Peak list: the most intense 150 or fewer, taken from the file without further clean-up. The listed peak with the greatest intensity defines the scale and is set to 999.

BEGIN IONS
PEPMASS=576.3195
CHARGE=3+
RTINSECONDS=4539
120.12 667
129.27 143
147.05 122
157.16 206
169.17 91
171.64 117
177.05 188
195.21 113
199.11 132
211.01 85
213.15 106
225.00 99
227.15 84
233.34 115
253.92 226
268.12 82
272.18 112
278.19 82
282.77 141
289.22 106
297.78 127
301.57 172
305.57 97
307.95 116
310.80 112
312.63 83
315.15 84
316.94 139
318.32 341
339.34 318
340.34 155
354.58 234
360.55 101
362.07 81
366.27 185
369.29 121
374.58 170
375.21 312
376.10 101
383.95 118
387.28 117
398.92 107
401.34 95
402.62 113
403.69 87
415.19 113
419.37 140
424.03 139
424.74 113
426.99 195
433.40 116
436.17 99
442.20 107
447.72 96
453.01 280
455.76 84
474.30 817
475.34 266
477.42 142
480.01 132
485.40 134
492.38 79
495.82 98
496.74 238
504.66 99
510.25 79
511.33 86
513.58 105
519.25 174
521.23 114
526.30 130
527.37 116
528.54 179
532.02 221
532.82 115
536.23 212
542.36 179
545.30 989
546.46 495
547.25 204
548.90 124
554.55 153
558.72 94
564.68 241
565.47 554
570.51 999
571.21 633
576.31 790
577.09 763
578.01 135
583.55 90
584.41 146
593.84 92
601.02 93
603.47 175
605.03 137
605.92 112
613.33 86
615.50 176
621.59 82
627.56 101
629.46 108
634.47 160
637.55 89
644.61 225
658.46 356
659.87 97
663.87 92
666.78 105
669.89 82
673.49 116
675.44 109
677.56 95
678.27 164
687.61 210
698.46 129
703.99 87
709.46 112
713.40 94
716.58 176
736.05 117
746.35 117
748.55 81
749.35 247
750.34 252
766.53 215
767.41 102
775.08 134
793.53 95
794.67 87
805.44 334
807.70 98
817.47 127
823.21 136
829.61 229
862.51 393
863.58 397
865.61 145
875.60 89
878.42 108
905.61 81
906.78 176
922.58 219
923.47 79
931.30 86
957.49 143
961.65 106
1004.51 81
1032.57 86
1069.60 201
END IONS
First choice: QVAHQMAVGFLASVLR
Match confidence: firm
PTMs: none
Molecular formula: C77H127N23O20S
Mass error: +1.1 ppm
Bond coverage: 9 of 15
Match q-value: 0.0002
Protein's organism: Methylorubrum extorquens
Measured neutral mass: 1725.937 Da
Order not shown by the fragments: Q1-H4, Q5-M6, V14-R16
Peak identities:
* 387.28 = y3
* 474.30 = y4
* 545.30 = y5
* 658.46 = y6
* 805.44 = y7
* 862.51 = y8
* 961.65 = y9
* 1032.57 = y10
* 436.17 = b4
* 433.40 = b8 2+
* 1069.60 = b10
* 627.56 = b12 2+
* 369.29 = y3-H2O
* 678.27 = b6-NH3
* 749.35 = b7-NH3
* 570.51 = precursor-H2O 3+
* 120.12 = imm. F
* 475.34 = y4 isotope

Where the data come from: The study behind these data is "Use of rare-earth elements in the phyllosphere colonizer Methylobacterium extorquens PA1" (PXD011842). This sample is of Methylorubrum extorquens PA1 origin. The sample: strain: PA1; material: bacterial cells; setting: in planta (Arabidopsis thaliana phyllosphere). Enzyme used for proteolysis: trypsin. Recorded with HCD fragmentation (instrument: Orbitrap Fusion). Fragments were measured at unit resolution, so match them within 0.5 m/z.